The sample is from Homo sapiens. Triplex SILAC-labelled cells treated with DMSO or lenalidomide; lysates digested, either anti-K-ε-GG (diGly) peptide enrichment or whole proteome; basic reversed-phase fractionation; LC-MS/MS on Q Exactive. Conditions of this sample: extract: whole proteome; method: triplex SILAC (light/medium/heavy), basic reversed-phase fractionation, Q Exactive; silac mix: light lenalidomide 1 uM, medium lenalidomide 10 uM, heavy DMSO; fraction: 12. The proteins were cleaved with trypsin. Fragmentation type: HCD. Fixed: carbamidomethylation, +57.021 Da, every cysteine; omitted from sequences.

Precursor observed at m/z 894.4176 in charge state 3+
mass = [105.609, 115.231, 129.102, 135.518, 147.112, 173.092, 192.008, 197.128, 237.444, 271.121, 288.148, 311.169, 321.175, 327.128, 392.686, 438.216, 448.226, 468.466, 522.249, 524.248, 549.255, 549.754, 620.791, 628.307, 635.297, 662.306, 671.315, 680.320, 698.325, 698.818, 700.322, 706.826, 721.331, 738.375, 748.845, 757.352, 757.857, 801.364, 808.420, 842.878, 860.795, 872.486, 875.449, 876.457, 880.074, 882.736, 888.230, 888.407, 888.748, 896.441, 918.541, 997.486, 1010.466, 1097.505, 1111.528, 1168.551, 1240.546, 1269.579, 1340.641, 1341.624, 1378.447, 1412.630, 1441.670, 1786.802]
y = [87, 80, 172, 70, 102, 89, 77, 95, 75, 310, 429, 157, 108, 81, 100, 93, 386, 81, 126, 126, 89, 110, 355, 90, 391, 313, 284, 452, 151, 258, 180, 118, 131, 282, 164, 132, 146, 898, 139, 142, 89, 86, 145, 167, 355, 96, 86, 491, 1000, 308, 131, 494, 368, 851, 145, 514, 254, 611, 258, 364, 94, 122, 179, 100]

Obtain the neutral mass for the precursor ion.
Mass (neutral) 2680.231 Da, computed as (m/z − 1.00728) × 3.

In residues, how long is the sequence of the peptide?
Length: 26 residues.

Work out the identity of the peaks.
129.10: y1-H2O, 147.11: y1, 173.09: int(TA), 197.13: int(PV), 271.12: b2-NH3, 288.15: b2, 311.17: int(PVN), 321.18: y3, 448.23: y9++, 522.25: y5, 549.26: y11++, 549.75: y11++ M+1, 620.79: b11++, 635.30: y13++, 662.31: y7-H2O, 671.32: b12++, 680.32: y7, 698.33: b13-NH3++, 700.32: b6, 706.83: b13++, 721.33: y15++, 748.85: b14-NH3++, 757.35: b14++, 757.86: b14++ M+1, 801.36: b7, 808.42: y8, 842.88: y17++, 888.41: precursor-H2O+++, 888.75: precursor-NH3+++, 997.49: b9, 1010.47: y10, 1097.51: y11, 1111.53: b10, 1168.55: y12, 1269.58: y13, 1340.64: y14, 1341.62: b12, 1441.67: y15, 1786.80: b17

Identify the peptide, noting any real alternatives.
MRPNSNTPVNETATASDSKGTSNSSK (99%)

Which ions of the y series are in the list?
y1, y3, y5, y7, y8, y9, y10, y11, y12, y13, y14, y15 and y17.

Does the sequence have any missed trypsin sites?
1, namely after K19.

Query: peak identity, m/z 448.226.
mz=448.226; ion=y9++; description=the last 9 residues (SKGTSNSSK), charge 2+